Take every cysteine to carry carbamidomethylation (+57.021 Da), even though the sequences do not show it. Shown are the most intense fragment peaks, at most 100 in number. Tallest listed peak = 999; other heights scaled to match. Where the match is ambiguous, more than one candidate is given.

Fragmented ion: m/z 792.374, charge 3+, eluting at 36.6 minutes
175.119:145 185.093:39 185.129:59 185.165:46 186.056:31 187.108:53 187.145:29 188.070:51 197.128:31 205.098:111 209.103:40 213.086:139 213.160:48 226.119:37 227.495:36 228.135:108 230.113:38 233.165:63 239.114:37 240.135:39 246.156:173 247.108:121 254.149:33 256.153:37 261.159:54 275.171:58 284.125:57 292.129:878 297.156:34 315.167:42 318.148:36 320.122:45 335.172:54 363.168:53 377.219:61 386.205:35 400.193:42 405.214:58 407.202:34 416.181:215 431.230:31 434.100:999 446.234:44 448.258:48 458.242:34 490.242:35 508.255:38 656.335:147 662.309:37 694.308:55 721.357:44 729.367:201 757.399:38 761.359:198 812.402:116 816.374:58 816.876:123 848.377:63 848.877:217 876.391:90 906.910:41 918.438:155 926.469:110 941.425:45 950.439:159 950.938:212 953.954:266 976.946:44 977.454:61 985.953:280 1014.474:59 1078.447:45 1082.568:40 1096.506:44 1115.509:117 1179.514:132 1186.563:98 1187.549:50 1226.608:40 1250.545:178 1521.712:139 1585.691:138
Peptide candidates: {"SGFIASVQPTHATSDM[+15.9949]PWAEAR": 0.99}
Elemental formula: C103H155N29O34S; Intensity explained: 52%; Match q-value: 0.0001; From protein: Lipoprotein (MXAN_0659, Q1DEJ6); Precursor neutral mass: 2374.100 Da; Order taken from the database: S1-F3, V7-Q8, P9-T10, S14-D15, P17-W18, A19-E20
Peaks accounted for: y1 = 175.119; y2 = 246.156; b3 = 292.129; internal-SVQ-H2O = 297.156; internal-SVQ = 315.167; a4 = 377.219; internal-ASVQ = 386.205; b4 = 405.214; internal-PTHA = 407.202; y4 = 446.234; b5-H2O = 458.242; y12-CH4SO^2 = 662.309; y12^2 = 694.308; y6 = 729.367; y7-CH4SO = 812.402; y15-H2O^2 = 848.377; y15-NH3^2 = 848.877; y7 = 876.391; y16^2 = 906.910; y17-CH4SO^2 = 918.438; y17-H2O^2 = 941.425; y17^2 = 950.439; y17^2 M+1 = 950.938; y18-CH4SO^2 = 953.954; y18-H2O^2 = 976.946; y18-NH3^2 = 977.454; y18^2 = 985.953; y9 = 1078.447; y10-CH4SO = 1115.509; y10 = 1179.514; y11 = 1250.545; y14-CH4SO = 1521.712; y14 = 1585.691

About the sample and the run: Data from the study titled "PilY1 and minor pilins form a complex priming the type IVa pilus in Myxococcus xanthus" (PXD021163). Species sampled: Myxococcus xanthus DK 1622. Conditions of this sample: strain: DK1622 derivative. The protein sample was treated with trypsin for digestion. The instrument used was Q Exactive.